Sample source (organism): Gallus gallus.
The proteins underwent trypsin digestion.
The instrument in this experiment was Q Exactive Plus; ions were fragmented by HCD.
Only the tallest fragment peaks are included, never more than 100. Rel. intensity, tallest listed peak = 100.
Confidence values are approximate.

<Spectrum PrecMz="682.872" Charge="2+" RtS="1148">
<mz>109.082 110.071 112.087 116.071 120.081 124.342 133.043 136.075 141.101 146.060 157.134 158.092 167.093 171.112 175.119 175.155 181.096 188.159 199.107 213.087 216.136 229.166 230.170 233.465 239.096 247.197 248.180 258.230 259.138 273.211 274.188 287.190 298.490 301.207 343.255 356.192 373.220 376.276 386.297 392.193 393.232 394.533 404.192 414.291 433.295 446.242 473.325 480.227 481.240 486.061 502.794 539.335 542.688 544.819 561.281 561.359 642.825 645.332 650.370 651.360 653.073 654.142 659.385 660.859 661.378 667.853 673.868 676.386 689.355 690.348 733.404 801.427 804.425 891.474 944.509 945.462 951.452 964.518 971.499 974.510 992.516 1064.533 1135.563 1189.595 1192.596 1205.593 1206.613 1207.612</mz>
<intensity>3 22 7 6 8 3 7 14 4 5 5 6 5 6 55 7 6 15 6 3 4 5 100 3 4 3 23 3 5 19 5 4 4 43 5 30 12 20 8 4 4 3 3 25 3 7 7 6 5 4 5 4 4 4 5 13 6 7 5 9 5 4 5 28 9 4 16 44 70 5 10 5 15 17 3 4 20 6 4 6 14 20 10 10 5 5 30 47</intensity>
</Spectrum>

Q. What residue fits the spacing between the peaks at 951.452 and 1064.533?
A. gap=113.081; residue=leucine or isoleucine (L/I); residue mass=113.084

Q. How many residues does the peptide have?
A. It has 11 residues.

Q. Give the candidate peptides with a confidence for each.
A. [TMT6plex]-AIFDGASTPTR (99%)

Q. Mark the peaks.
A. whole tag = 230.170; y7 = 689.355; y1 = 175.119; b4 = 676.386; b1 = 301.207; y3-17 = 356.192; b2 = 414.291; y9 = 951.452; y10 = 1064.533; a1 = 273.211; b7 = 891.474; precursor-18^2 = 673.868; b8 = 992.516; b3 = 561.359; y3 = 373.220; b5 = 733.404; F immonium = 120.081; a2 = 386.297; R-17 immonium = 112.087; internal-TP = 199.107; internal-TP-28 = 171.112; internal-TP-18 = 181.096; y1-17 = 158.092; b8-18 = 974.510; y2-17 = 259.138